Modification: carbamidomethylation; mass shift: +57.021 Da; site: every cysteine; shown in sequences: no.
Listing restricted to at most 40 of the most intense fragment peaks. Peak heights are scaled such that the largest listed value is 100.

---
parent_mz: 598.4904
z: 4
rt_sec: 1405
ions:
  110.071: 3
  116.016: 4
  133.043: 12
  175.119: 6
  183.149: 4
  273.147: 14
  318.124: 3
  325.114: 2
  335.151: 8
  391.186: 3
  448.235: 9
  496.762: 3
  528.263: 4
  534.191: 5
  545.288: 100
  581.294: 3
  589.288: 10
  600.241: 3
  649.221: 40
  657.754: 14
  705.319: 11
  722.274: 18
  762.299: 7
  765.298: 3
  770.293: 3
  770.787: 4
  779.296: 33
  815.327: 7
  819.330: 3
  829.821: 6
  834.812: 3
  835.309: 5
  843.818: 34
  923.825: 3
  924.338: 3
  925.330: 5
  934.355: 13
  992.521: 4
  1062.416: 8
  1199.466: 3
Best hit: RCGCDLGDQHDENECPICR
Conf.: almost certain
Precursor error: +2.9 ppm
Share of listed intensity explained: 89%
Cleavages seen: 15 of 18
Source protein: GAP45 (TGME49_223940, S8GEQ1)
Organism: Toxoplasma gondii
Residues the ladder does not order: R1-C4
Interpreted peaks:
immonium H: 110.071
immonium C(cam): 133.043
y1: 175.119
y4++: 273.147
y2-NH3: 318.124
b5++: 325.114
y2: 335.151
y3: 448.235
y4-NH3: 528.263
b4: 534.191
y4: 545.288
b10++: 600.241
b5: 649.221
b11++: 657.754
y5: 705.319
b12++: 722.274
b6: 762.299
b13-H2O++: 770.293
b13-NH3++: 770.787
b13++: 779.296
y13++: 815.327
b7: 819.330
b14-H2O++: 834.812
b14-NH3++: 835.309
b14++: 843.818
b15++: 923.825
b8: 934.355
b9: 1062.416
b10: 1199.466

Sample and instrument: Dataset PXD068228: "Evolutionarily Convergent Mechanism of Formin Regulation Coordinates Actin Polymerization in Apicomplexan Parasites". Taxon: Toxoplasma gondii ME49. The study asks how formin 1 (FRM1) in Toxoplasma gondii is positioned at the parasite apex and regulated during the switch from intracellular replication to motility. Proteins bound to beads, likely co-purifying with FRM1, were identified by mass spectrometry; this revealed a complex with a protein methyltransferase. Conditions of this sample: strain: ME49; extract: in-gel tryptic digest. Protein cleavage by trypsin. Acquired on Orbitrap Eclipse.